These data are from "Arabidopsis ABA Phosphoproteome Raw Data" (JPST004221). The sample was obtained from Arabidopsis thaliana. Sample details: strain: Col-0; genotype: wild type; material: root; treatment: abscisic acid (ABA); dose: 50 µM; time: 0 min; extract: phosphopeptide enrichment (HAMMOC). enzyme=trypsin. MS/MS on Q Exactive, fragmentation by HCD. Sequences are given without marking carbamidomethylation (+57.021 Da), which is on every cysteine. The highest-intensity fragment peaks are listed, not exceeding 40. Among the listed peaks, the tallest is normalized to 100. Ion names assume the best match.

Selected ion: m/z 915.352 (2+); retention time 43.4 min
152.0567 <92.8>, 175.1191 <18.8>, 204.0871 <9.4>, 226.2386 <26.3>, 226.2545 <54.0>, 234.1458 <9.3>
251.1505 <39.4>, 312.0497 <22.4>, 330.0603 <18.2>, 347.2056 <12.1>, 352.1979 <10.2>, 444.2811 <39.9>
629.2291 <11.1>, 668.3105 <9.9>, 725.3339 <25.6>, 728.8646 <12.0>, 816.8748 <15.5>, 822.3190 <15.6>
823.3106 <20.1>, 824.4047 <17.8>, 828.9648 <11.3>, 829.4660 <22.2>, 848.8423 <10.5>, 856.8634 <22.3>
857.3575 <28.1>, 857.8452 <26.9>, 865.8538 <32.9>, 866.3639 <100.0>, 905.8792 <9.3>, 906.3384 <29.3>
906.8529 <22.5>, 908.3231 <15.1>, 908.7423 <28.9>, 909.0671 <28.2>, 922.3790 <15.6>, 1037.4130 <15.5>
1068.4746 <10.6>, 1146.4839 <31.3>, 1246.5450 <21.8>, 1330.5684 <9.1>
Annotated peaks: 175.1191 -> y1, 347.2056 -> y3, 629.2291 -> y5, 823.3106 -> y7, 922.3790 -> y8, 1037.4130 -> y9, 822.3190 -> y14 2+, 857.8452 -> y15 2+, 908.3231 -> b8, 668.3105 -> y6-H3PO4, 725.3339 -> y7-H3PO4, 824.4047 -> y8-H3PO4, 1068.4746 -> y10-H3PO4, 1330.5684 -> y12-H3PO4, 848.8423 -> y15-H2O 2+, 866.3639 -> p-H3PO4 2+, 906.3384 -> p-H2O 2+, 906.8529 -> p-NH3 2+
Peptide candidates:
- DATNDFEDVGHS[Phospho]DTAR, very strong
Bond coverage: 8 of 15; Source protein: Cytochrome b5 isoform E (CYTB5-E, Q42342); Species: Arabidopsis thaliana; Measured neutral mass: 1828.689 Da; Residues the ladder does not order: T3-E7, G10-H11, S12-D13, T14-A15